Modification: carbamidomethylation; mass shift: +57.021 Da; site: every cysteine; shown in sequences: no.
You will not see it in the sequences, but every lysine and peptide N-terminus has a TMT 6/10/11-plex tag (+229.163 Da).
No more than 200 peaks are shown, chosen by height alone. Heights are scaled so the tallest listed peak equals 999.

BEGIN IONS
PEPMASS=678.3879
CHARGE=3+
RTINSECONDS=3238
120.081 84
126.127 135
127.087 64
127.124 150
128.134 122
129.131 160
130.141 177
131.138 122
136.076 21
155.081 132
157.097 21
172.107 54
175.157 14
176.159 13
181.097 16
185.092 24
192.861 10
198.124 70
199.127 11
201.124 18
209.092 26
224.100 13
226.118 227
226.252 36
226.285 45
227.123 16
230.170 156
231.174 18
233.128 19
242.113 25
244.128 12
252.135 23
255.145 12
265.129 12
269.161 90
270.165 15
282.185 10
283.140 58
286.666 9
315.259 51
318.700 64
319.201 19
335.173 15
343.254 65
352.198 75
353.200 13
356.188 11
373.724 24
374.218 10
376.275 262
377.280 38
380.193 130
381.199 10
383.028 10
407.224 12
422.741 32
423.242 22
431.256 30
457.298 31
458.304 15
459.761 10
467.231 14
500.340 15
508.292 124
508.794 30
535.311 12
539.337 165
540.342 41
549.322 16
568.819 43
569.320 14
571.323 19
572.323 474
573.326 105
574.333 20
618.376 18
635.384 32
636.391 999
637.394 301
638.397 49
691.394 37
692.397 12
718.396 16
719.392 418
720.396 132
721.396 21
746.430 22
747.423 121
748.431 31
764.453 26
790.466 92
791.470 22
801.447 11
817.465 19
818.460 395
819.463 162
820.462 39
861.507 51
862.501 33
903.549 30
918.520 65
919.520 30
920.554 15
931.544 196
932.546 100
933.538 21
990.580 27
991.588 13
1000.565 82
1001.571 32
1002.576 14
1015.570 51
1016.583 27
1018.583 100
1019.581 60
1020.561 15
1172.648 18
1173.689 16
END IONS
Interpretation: INDFVLSPGPQPYK
Match confidence: 99%
PTMs: only the fixed ones
Monoisotopic mass: 2032.1399 Da
Intensity explained: 89%
Bonds covered: 13 of 13
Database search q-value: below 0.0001
Source protein: Eukaryotic translation initiation factor 2A (EIF2A, Q9BY44)
Observed mass: 2032.142 Da
Order not shown by the fragments: none
Fragment ions: imm F (120.08), reporter ion (126.13), internal PG-CO (127.09), reporter ion (127.12), reporter ion (128.13), reporter ion (129.13), reporter ion (130.14), reporter ion (131.14), imm Y (136.08), internal PG (155.08), internal SP-CO (157.10), internal SP (185.09), internal PQ-CO (198.12), internal PQ-CO 13C (199.13), internal LS (201.12), internal PQ (226.12), internal PQ 13C (227.12), tag ion (230.17), tag ion 13C (231.17), internal SPG (242.11), internal PGP (252.14), internal GPQ (283.14), a1 (315.26), y3(2+) (318.70), y3(2+) 13C (319.20), b1 (343.25), y4-NH3(2+) (374.22), y1 (376.28), y1 13C (377.28), internal PGPQ (380.19), internal PGPQ 13C (381.20), y5-NH3(2+) (422.74), y5-NH3(2+) 13C (423.24), y5(2+) (431.26), b2 (457.30), b2 13C (458.30), y6(2+) (459.76), y7(2+) (508.29), y7(2+) 13C (508.79), y2 (539.34), y2 13C (540.34), b3 (572.32), b3 13C (573.33), b3 13C2 (574.33), y3-H2O (618.38), y3 (636.39), y3 13C (637.39), y3 13C2 (638.40), a4 (691.39), a4 13C (692.40), b4 (719.39), b4 13C (720.40), b4 13C2 (721.40), y4-NH3 (747.42), y4-NH3 13C (748.43), y4 (764.45), a5 (790.47), a5 13C (791.47), b5 (818.46), b5 13C (819.46), b5 13C2 (820.46), y5 (861.51), a6 (903.55), y6 (918.52), y6 13C (919.52), b6 (931.54), b6 13C (932.55), a7 (990.58), a7 13C (991.59), b7-H2O (1000.57), b7-H2O 13C (1001.57), b7-H2O 13C2 (1002.58), y7 (1015.57), y7 13C (1016.58), b7 (1018.58), b7 13C (1019.58), b9 (1172.65)

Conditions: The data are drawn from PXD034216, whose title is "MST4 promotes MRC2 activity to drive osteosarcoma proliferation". Biological source: Homo sapiens. Experimental condition: strain: SaOS-2; material: osteosarcoma cells; tmt mix: MST4 overexpression and empty vector control, three replicates each. Peptides were produced with trypsin as the protease. The peptide ions were fragmented by HCD; the mass spectrometer was Orbitrap Fusion.